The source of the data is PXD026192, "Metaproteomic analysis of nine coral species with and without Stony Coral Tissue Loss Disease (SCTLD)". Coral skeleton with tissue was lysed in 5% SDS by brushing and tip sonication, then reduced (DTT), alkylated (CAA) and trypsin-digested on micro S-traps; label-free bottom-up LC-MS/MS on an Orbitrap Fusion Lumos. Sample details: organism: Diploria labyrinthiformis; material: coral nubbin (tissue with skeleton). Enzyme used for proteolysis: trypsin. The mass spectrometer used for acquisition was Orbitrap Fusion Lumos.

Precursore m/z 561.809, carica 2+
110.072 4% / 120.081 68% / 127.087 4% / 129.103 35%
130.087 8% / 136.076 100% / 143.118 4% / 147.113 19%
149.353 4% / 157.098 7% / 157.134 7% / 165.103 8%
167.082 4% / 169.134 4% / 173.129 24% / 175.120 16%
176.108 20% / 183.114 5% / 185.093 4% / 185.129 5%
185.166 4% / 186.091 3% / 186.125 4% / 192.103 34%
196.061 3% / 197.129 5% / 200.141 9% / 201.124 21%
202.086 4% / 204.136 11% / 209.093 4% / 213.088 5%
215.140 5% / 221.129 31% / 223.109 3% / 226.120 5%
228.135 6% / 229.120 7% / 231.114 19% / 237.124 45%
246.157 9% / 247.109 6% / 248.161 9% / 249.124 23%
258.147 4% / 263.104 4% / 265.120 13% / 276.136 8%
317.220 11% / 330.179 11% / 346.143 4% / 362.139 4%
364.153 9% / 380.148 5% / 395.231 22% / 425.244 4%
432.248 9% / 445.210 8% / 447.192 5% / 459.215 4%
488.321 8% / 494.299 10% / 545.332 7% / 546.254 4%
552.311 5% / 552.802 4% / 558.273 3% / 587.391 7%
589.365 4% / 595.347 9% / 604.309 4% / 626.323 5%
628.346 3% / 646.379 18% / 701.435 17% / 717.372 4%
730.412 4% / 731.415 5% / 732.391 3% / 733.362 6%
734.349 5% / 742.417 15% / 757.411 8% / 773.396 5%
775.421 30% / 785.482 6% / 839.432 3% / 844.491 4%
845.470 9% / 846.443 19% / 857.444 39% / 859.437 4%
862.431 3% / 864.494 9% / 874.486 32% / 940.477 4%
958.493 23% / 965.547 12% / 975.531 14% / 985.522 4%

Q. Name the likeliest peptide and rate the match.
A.
1) FTVETIDIGK [very high, 99%]

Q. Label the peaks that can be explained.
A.
- 120.081: F immonium
- 129.103: y1-H2O
- 130.087: y1-NH3
- 147.113: y1
- 186.125: y2-H2O
- 204.136: y2
- 221.129: a2
- 231.114: b2-H2O
- 249.124: b2
- 317.220: y3
- 330.179: b3-H2O
- 432.248: y4
- 545.332: y5
- 552.802: precursor-H2O^2+
- 646.379: y6
- 757.411: y7-H2O
- 775.421: y7
- 874.486: y8
- 958.493: b9-H2O
- 975.531: y9